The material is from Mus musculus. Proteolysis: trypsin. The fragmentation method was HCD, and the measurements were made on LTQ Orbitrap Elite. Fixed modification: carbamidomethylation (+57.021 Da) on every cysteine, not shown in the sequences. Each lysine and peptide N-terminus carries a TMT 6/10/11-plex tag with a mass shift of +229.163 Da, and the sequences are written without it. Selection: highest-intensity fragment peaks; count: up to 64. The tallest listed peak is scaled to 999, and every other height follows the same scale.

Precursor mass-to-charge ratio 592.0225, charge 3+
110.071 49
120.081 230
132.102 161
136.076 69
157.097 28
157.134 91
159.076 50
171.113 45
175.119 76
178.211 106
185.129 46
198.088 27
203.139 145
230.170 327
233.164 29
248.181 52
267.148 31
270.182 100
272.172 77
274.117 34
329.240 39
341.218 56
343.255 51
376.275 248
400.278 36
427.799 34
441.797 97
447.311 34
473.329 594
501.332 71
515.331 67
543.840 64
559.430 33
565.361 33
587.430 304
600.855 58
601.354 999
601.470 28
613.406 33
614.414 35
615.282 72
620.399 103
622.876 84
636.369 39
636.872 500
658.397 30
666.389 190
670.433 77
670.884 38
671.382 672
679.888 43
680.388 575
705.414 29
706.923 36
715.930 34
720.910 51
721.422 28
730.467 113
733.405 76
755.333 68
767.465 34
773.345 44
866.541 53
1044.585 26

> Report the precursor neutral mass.
Taking the proton mass 1.00728 off the m/z and then multiplying by 3 gives 1773.046 Da.

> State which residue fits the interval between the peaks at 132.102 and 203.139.
A residue mass of 71.037, that of alanine (A), matches the observed gap of 71.037.

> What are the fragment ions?
b7 2+ 601.354
b9-H2O 2+ 671.382
b9 2+ 680.388
b8 2+ 636.872
cleaved tag 230.170
b1 587.430
imm(F) 120.081
y1 132.102
y2 203.139
b4 2+ 441.797
PPTFGD internal 615.282
b5 2+ 515.331
b6 2+ 543.840
b10-H2O 2+ 720.910
AS internal 159.076
y2-H2O 185.129
a1 559.430

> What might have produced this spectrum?
* KPPTFGDASVIAL, 0.99

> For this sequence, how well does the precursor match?
The theoretical m/z is 592.0220, which gives an error of +0.8 ppm.

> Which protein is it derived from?
ATP synthase F(1) complex subunit gamma, mitochondrial (Atp5f1c, Q91VR2), residues 159 to 171.